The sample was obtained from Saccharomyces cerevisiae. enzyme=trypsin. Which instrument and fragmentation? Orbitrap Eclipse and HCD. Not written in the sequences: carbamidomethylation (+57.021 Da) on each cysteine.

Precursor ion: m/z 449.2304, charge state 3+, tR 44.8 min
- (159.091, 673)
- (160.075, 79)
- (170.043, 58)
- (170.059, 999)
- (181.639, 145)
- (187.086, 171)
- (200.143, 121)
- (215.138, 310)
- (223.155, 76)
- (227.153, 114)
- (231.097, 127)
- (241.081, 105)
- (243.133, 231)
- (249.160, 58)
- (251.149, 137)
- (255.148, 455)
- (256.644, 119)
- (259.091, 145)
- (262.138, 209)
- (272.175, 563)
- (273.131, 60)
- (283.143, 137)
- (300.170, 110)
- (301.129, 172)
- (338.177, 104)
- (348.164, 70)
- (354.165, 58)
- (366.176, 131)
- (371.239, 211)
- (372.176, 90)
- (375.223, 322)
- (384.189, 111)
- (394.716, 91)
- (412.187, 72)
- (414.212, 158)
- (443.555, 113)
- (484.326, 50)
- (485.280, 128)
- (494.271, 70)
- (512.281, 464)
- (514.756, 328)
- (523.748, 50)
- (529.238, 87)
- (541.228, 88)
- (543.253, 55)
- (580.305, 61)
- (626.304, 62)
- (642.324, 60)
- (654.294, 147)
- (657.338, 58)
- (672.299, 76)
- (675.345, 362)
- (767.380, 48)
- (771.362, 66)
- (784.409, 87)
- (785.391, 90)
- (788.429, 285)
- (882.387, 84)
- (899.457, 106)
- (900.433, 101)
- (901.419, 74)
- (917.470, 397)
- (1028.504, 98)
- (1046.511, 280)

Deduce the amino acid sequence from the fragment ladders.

Precursor record: m/z 449.2304 | charge 3+ | neutral mass 1344.669 Da.

Stepping through the y ions from the C-terminus, beginning from water plus a proton (19.018):
y2 262.138: +243.120 = a gap, perhaps D + K, or G + W, or R + S
y3 375.223: +113.085 = L/I
y4 512.281: +137.058 = H
y5 675.345: +163.064 = Y
y6 788.429: +113.084 = L/I
y7 917.470: +129.041 = E
y8 1046.511: +129.041 = E
Last y -> MH+ (whole peptide): 299.17 = a gap, perhaps L/I + W

From these steps alone: (299.17 Da)EELYHL(243.120 Da). Any L could be I.

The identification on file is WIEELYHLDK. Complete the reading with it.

The gap of 299.17 is WI, calculated 299.163.
The gap of 243.120 is DK, calculated 243.122.
Calculated mass 1344.671 Da; observed 1344.669 Da.

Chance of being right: 99%
Matched peaks:
159.091 → immonium W
272.175 → a2
512.281 → y4
917.470 → y7
675.345 → y5
514.756 → y8-H2O^2+
375.223 → y3
215.138 → internal-IE-CO
788.429 → y6
1046.511 → y8
243.133 → internal-IE
262.138 → y2
301.129 → internal-YH
414.212 → internal-LYH
259.091 → internal-EE
251.149 → internal-HL
366.176 → internal-HLD
231.097 → internal-EE-CO
256.644 → y4^2+
443.555 → parent-NH3^3+
300.170 → b2
899.457 → y7-H2O
241.081 → internal-EE-H2O
338.177 → y5^2+
1028.504 → y8-H2O
394.716 → y6^2+
372.176 → internal-IEE
529.238 → internal-YHLD
223.155 → internal-HL-CO
494.271 → y4-H2O
580.305 → y9^2+
657.338 → y5-H2O
354.165 → internal-IEE-H2O
543.253 → internal-ELYH